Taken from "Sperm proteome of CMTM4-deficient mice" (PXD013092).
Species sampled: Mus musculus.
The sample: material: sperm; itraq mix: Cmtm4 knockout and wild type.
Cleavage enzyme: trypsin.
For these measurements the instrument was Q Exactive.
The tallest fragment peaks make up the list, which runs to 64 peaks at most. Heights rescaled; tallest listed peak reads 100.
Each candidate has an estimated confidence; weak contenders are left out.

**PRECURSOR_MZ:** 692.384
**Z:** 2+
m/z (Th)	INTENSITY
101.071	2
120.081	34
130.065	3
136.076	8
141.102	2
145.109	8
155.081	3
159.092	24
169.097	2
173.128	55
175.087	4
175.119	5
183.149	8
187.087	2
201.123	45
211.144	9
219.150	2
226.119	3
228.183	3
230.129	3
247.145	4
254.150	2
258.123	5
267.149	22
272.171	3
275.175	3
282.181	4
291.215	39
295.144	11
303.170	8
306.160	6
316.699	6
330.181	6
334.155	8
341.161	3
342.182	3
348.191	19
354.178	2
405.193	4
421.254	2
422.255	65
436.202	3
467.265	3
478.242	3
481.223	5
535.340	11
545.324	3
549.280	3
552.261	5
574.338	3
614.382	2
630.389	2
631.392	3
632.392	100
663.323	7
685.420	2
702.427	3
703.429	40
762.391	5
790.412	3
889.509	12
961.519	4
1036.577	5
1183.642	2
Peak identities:
y1 291.215
y2 422.255
y3 535.340
y4 632.392
y5 703.429
y6 889.509
y7 1036.577
y8 1183.642
b2 201.123
b3 348.191
y4-H2O 614.382
b3-H2O 330.181
b5-H2O 663.323
a2 173.128
internal AP-CO 141.102
internal AP 169.097
internal PI-CO 183.149
internal PI 211.144
internal VF-CO 219.150
internal WA-CO 230.129
internal VF 247.145
internal WA 258.123
internal FF-CO 267.149
internal API 282.181
internal FF 295.144
internal FW-CO 306.160
internal FW 334.155
internal PIM 342.182
internal FWA 405.193
internal FFW 481.223
internal FFWA 552.261
imm. F 120.081
imm. W 159.092
cleaved tag 145.109
Candidates, best first:
1. TVFFWAPIMK(itraq4) | 0.99
Modifications: an iTRAQ 4-plex tag on K10 | Monoisotopic mass: 1382.7543 Da | Share of listed intensity explained: 85% | Bonds covered: 8 of 9 | From protein: Mitochondrial pyruvate carrier 2 (Mpc2, Q9D023) | Organism: Mus musculus